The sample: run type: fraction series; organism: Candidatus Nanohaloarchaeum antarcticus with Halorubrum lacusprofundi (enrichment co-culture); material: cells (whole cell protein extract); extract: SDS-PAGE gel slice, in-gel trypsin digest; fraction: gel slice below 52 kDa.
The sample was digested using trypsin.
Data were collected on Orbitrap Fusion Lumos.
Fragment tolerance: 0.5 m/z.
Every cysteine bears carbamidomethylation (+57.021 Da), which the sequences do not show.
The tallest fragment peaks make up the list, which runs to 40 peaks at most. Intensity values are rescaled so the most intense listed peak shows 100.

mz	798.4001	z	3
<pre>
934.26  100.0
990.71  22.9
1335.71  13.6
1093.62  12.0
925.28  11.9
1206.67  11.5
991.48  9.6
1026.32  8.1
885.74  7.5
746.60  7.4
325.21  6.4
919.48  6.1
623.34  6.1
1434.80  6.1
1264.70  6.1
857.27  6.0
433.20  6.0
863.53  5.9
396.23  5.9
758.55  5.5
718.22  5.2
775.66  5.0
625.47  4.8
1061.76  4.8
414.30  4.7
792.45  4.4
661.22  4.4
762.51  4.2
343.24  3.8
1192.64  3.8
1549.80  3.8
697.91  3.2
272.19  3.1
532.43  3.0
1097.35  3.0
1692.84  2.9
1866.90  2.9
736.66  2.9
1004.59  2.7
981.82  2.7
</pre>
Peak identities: 625.47 [y5] | 762.51 [y6] | 863.53 [y7] | 1093.62 [y9] | 1206.67 [y10] | 1335.71 [y11] | 1434.80 [y12] | 718.22 [y12²⁺] | 1549.80 [y13] | 775.66 [y13²⁺] | 857.27 [y14²⁺] | 885.74 [y15²⁺] | 1866.90 [y16] | 934.26 [y16²⁺] | 623.34 [y16³⁺] | 990.71 [y17²⁺] | 1026.32 [y18²⁺] | 1061.76 [y19²⁺] | 1097.35 [y20²⁺] | 272.19 [b3] | 343.24 [b4] | 414.30 [b5] | 925.28 [y16-H2O²⁺] | 325.21 [b4-H2O] | 396.23 [b5-H2O] | 792.45 [precursor-H2O³⁺]
Top candidate: EAAAALPGYDVELTETHHNAKR
Assignment confidence: 0.99
Other candidates: none in contention
Modifications: none
Precursor error: +0.6 ppm
Share of listed intensity explained: 80%
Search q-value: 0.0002
Measured neutral mass: 2392.178 Da
Order taken from the database: E1-A2, T14-E15, H18-R22